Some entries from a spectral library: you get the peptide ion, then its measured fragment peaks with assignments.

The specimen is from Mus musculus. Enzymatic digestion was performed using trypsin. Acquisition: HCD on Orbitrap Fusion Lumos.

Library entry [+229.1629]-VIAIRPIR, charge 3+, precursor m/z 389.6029
120.081/0.12
136.076/0.57
144.115/0.07
147.125/0.07
155.082/0.06
157.134/0.10 "int. IA-28"
158.093/0.08 "y1-17"
173.092/0.07
175.119/0.54 "y1"
178.199/0.19
178.206/0.14
183.076/0.05
183.149/0.14 "int. PI-28"
185.128/0.05 "int. IA"
201.087/0.07
203.066/0.06
207.667/0.04
211.144/0.09 "int. PI"
229.118/0.07
230.170/0.47 "whole tag"
237.135/0.05
253.166/0.08
268.166/0.06
271.177/0.04 "y2-17"
288.203/0.08 "y2"
291.134/0.04
298.140/0.06
301.244/0.22 "a1"
314.099/0.04
319.129/0.05
329.239/0.58 "b1"
331.254/0.05
341.231/0.06 "int. AIR"
364.150/0.04
367.246/0.06 "y3-18"
368.229/0.20 "y3-17"
374.260/0.05
375.273/0.06
376.276/1.00
385.256/0.42 "y3"
391.776/0.04 "b5^2"
414.328/0.07 "a2"
419.785/0.15 "y7^2"
430.287/0.05
442.323/0.60 "b2"
454.314/0.05 "int. IAIR"
464.298/0.06
469.319/0.08
482.847/0.09
487.344/0.05
489.360/0.24
505.838/0.07
506.842/0.09
507.304/0.08
513.360/0.54 "b3"
524.330/0.16 "y4-17"
626.444/0.07 "b4"
637.414/0.17 "y5-17"
665.446/0.09
708.451/0.32 "y6-17"
778.528/0.05
796.542/0.05
810.568/0.05
821.535/0.23 "y7-17"
Confidence: 99%

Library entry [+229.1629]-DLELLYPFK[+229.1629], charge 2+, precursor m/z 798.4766
136.076/0.04 "immonium Y"
173.150/0.03
176.160/0.02
178.197/0.03
178.204/0.16
186.153/0.02
188.159/0.02
217.134/0.02
222.156/0.01
227.175/0.01 "int. LL"
230.170/0.33 "whole tag"
243.134/0.05 "int. LE"
247.197/0.02
248.181/0.02
273.212/0.07
345.197/0.35 "b1"
356.218/0.03 "int. LEL"
358.161/0.01
376.276/0.30 "y1"
399.229/0.01
430.286/0.11 "a2"
430.307/0.01
458.281/0.18 "b2"
462.271/0.02
465.281/0.03
466.278/0.04
471.244/0.01
523.345/0.09 "y2"
533.328/0.02
559.329/0.16 "a3"
586.321/0.02
587.324/0.89 "b3"
602.386/0.01 "y3-18"
605.497/0.02
619.396/0.02
620.397/1.00 "y3"
625.333/0.01
627.333/0.02
629.340/0.02
672.413/0.15 "a4"
700.408/0.82 "b4"
769.501/0.02
783.460/0.41 "y4"
785.497/0.10 "a5"
789.470/0.02 "precursor-18^2"
793.444/0.02
795.486/0.01 "b5-18"
812.500/0.01
813.492/0.69 "b5"
847.453/0.01
896.544/0.14 "y5"
948.561/0.09 "a6"
953.764/0.02
958.545/0.01 "b6-18"
976.555/0.30 "b6"
1009.628/0.08 "y6"
1073.611/0.01 "b7"
1138.670/0.04 "y7"
1251.752/0.04 "y8"
1366.782/0.02
1437.818/0.03
1438.818/0.05
1440.828/0.06
1441.828/0.06
Confidence: 99%